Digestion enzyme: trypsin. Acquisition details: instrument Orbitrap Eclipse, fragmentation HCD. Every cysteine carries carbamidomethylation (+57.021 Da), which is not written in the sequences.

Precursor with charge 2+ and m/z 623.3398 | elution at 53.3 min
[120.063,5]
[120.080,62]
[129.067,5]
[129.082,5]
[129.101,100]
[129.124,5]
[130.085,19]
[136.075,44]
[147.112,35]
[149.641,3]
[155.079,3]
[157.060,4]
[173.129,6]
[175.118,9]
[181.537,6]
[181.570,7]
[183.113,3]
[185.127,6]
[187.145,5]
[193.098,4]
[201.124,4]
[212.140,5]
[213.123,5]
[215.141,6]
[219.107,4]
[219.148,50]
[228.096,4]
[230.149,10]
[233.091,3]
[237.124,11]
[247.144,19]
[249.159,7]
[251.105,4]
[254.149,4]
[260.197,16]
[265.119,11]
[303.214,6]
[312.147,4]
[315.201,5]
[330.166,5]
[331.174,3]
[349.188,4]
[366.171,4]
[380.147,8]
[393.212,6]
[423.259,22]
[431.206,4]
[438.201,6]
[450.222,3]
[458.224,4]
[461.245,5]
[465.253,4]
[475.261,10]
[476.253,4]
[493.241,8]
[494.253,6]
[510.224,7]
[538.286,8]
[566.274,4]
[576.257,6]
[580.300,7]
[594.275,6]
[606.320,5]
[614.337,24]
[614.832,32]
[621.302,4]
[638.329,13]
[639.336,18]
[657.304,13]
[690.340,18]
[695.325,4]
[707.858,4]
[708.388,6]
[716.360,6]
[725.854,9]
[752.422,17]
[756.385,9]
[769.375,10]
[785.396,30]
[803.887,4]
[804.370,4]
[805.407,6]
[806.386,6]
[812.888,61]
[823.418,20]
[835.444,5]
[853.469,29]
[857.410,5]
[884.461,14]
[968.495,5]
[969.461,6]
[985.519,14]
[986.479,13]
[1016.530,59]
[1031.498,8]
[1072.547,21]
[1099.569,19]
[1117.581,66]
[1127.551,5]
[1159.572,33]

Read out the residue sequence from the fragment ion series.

Precursor at m/z 623.3398 and 2+, hence neutral mass 1244.665 Da.

Beginning at water plus a proton (19.018), read the y ions from the C-terminus:
y1 147.112: +128.094 = K
y2 260.197: +113.085 = L/I
y3 423.259: +163.062 = Y
y4 538.286: +115.027 = D
y5 639.336: +101.050 = T
y6 752.422: +113.086 = L/I
y7 853.469: +101.047 = T
y8 1016.530: +163.061 = Y
y9 1117.581: +101.051 = T
From: last y ion; to: whole peptide (MH+); difference: 128.09 = K

Beginning at a proton (1.007), read the b ions from the N-terminus:
b2 230.149: +229.142 = a gap that may be K + T (this step gives no order)
b3 393.212: +163.063 = Y
b4 494.253: +101.041 = T
b6 708.388: +214.135 = a gap that may be L/I + T (this step gives no order)
b7 823.418: +115.030 = D
b8 986.479: +163.061 = Y
b9 1099.569: +113.090 = L/I
From the end of the b ladder to the whole peptide (MH+, less water): 128.09 = K

Peptide: KTYTLTDYLK | calculated mass: 1244.665 Da. Caveat: nothing in these steps tells L from I.

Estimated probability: 0.99
Labelled peaks: 129.101 -> y1-H2O | 1117.581 -> y9 | 1016.530 -> y8 | 136.075 -> imm Y | 147.112 -> y1 | 614.832 -> p-NH3++ | 853.469 -> y7 | 614.337 -> p-H2O++ | 423.259 -> y3 | 823.418 -> b7 | 130.085 -> y1-NH3 | 1099.569 -> b9 | 639.336 -> y5 | 752.422 -> y6 | 260.197 -> y2 | 986.479 -> b8 | 230.149 -> b2 | 380.147 -> int TDY | 538.286 -> y4 | 494.253 -> b4 | 708.388 -> b6 | 805.407 -> b7-H2O | 806.386 -> b7-NH3 | 969.461 -> b8-NH3 | 393.212 -> b3 | 212.140 -> b2-H2O | 330.166 -> int LTD | 213.123 -> b2-NH3 | 835.444 -> y7-H2O | 476.253 -> b4-H2O